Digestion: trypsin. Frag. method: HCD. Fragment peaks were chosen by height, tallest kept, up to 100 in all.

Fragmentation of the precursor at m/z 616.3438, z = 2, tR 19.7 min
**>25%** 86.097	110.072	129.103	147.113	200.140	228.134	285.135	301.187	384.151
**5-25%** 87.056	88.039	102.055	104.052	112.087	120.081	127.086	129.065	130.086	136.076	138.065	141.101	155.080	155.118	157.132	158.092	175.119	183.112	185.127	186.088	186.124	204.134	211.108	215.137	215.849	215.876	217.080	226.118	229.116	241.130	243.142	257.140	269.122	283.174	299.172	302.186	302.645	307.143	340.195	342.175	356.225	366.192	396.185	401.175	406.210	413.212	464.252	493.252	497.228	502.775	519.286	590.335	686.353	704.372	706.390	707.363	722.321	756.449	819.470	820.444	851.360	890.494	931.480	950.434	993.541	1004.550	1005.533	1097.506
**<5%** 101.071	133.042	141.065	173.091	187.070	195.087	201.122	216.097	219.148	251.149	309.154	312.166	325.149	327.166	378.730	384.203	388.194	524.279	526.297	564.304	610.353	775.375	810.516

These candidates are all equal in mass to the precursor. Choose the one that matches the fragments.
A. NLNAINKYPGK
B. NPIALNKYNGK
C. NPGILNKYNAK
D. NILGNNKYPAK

A. How many b and y ions match? 13 for A, 2 for B, 2 for C and 4 for D.

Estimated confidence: very strong, 99%
Fragment annotation: 200.140 a2; 86.097 imm L/I; 301.187 y3; 129.103 y1-H2O; 228.134 b2; 147.113 y1; 204.134 y2; 464.252 y4; 413.212 b4; 706.390 y6; 87.056 a1; 299.172 int. LNA; 136.076 imm Y; 130.086 y1-NH3; 342.175 b3; 211.108 b2-NH3; 819.470 y7; 406.210 int. NKY; 1004.550 y9; 186.124 y2-H2O; 283.174 y3-H2O; 502.775 y9²⁺; 396.185 b4-NH3; 890.494 y8; 325.149 b3-NH3; 526.297 b5